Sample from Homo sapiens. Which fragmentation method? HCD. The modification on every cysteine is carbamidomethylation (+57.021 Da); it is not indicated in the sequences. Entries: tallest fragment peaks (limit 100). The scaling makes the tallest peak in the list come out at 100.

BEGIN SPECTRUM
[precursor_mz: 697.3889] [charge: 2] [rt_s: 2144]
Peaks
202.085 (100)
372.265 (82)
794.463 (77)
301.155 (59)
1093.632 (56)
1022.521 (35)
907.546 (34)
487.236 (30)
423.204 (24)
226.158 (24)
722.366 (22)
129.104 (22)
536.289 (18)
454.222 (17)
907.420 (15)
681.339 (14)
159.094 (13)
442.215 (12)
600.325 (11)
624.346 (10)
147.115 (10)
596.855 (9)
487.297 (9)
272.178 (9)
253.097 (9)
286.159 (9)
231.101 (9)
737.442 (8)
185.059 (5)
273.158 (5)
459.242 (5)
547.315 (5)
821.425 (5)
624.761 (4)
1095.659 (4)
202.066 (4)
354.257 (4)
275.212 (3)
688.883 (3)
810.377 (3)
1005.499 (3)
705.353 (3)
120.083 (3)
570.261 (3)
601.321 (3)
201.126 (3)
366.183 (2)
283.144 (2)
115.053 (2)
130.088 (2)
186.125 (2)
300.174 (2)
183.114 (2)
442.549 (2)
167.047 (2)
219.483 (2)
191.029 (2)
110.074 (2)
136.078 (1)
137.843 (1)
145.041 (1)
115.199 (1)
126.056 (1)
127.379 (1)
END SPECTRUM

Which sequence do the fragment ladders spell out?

The precursor ion at m/z 697.3889 carries charge 2+, so its neutral mass is 1392.763 Da.

y fragments, read from the C-terminus, starting with one water and one proton (19.018):
y1 147.115: +128.097 = K
y2 275.212: +128.097 = K
y3 372.265: +97.053 = P
y4 487.297: +115.032 = D
y6 737.442: +250.145 = a gap consistent with H + L/I
y7 794.463: +57.021 = G
y8 907.546: +113.083 = L/I
y9 1093.632: +186.086 = W
Last y ion to whole peptide (MH+): 300.14 = a gap consistent with H + Y, or N + W

b series read N-terminus first; origin at a proton (1.007):
b2 202.085: +201.078 = a gap consistent with N + S
b3 301.155: +99.070 = V
b4 487.236: +186.081 = W
b5 600.325: +113.089 = L/I
b? 1022.521: +422.196 = residues not identified by this step
How far from the last b ion to MH+ minus water? 353.24 = residues not identified by this step

That gives (201.078 Da)VWLG(250.145 Da)DPKK; these steps do not settle the rest. Read L as L or I.

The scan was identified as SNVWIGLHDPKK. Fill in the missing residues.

SN accounts for the 201.078 gap (calc. 201.075).
LH accounts for the 250.145 gap (calc. 250.143).
The peptide's calculated mass is 1392.751 Da.

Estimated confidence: 0.99
Matched peaks:
mz,ion
110.074,imm. H
129.104,y1-H2O
130.088,y1-NH3
147.115,y1
159.094,imm. W
185.059,b2-NH3
202.085,b2
226.158,internal PK
253.097,internal HD
272.178,internal WI-CO
273.158,a3
275.212,y2
283.144,b3-H2O
286.159,internal VW
300.174,internal WI
301.155,b3
354.257,y3-H2O
366.183,internal LHD
372.265,y3
423.204,internal GLHD
459.242,a4
487.236,b4
487.297,y4
547.315,y9²⁺
596.855,y10²⁺
600.325,b5
688.883,precursor-NH3²⁺
737.442,y6
794.463,y7
907.546,y8
1005.499,b9-NH3
1022.521,b9
1093.632,y9